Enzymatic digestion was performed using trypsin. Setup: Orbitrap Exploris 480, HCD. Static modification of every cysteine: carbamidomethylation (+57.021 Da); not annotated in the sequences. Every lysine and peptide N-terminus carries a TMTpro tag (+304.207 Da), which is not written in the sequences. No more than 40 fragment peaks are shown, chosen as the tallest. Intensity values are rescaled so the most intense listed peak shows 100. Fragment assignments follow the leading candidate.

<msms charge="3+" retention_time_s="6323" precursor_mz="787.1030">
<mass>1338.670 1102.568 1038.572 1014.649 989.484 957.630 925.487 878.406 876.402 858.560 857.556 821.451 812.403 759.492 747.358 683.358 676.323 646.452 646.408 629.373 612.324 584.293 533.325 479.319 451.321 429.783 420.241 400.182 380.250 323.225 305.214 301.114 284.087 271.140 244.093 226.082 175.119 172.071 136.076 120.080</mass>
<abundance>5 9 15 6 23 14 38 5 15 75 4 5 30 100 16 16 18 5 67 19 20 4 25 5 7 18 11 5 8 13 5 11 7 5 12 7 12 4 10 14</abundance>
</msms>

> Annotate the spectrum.
y1 175.12, y5 676.32, y6 747.36, y7 876.40, y8 989.48, y9 1102.57, b1 420.24, b2 533.33, b3 646.41, b4 759.49, b5 858.56, b6 957.63, b7 1014.65, y5-CH4SO 612.32, y6-CH4SO 683.36, y7-CH4SO 812.40, y8-CH4SO 925.49, y9-CH4SO 1038.57, y12-CH4SO 1338.67, internal-GN 172.07, internal-NE-H2O 226.08, internal-NE 244.09, internal-VGN 271.14, internal-GNE 301.11, internal-VGNE 400.18, cleaved tag 305.21

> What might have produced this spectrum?
DILIVVGNEIIEAPM(+15.99)AWR
Posterior probability: 99%